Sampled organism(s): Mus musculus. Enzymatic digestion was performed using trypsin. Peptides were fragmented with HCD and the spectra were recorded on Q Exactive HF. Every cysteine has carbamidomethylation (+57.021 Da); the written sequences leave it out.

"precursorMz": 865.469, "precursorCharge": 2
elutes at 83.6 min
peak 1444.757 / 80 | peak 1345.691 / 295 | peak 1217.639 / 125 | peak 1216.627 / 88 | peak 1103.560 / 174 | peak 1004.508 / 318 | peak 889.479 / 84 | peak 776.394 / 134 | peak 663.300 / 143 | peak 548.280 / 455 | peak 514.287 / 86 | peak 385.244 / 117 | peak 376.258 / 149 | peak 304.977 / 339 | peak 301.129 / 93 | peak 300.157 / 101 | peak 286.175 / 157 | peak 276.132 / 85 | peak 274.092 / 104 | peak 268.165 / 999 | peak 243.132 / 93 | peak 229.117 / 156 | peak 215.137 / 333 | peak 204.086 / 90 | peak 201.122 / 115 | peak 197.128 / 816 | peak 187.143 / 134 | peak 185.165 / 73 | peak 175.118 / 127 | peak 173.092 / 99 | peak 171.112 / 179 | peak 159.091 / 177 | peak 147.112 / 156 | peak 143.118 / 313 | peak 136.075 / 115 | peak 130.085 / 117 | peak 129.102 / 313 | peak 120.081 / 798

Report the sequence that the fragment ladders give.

A precursor at m/z 865.469 with charge 2+ means a neutral mass of 1728.923 Da.

y series, read from the C-terminus, beginning at water plus a proton (19.018):
y1 147.112: +128.094 = K
y? 548.280: +401.168 = residues not identified by this step
y? 663.300: +115.020 = D
y? 776.394: +113.094 = L/I
y? 889.479: +113.085 = L/I
y? 1004.508: +115.029 = D
y? 1103.560: +99.052 = V
y? 1345.691: +242.131 = a mass that would fit E + L/I, or K + N
y? 1444.757: +99.066 = V
Final y -> MH+: 285.17 = residues not identified by this step

b ladder (N-terminus first), start = proton (1.007):
b2 215.137: +214.130 = a mass that would fit L/I + T
b3 286.175: +71.038 = A
b4 385.244: +99.069 = V
b5 514.287: +129.043 = E

b 514.287 plus y 1103.560 differs from the neutral mass plus two protons by 113.09 = L/I

Combined: [214.130 Da]AVELVDLLD[401.168 Da]K. These steps give only the mass of each gap. Leu and Ile weigh the same, so both are written L.

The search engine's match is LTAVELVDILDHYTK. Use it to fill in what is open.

214.130 Da is LT, whose residues add up to 214.132.
401.168 Da is HYT, whose residues add up to 401.170.
Its calculated mass is 1728.930 Da, and the precursor gives 1728.923.

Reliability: very strong, 99%
Peak identities: 129.102 = y1-H2O, 130.085 = y1-NH3, 136.075 = immonium Y, 143.118 = AV-CO internal, 147.112 = y1, 171.112 = AV internal, 173.092 = TA internal, 187.143 = a2, 197.128 = b2-H2O, 201.122 = VE-CO internal, 215.137 = b2, 229.117 = VE internal, 243.132 = EL internal, 268.165 = b3-H2O, 286.175 = b3, 301.129 = HY internal, 385.244 = b4, 514.287 = b5, 548.280 = y4, 663.300 = y5, 776.394 = y6, 889.479 = y7, 1004.508 = y8, 1103.560 = y9, 1345.691 = y11, 1444.757 = y12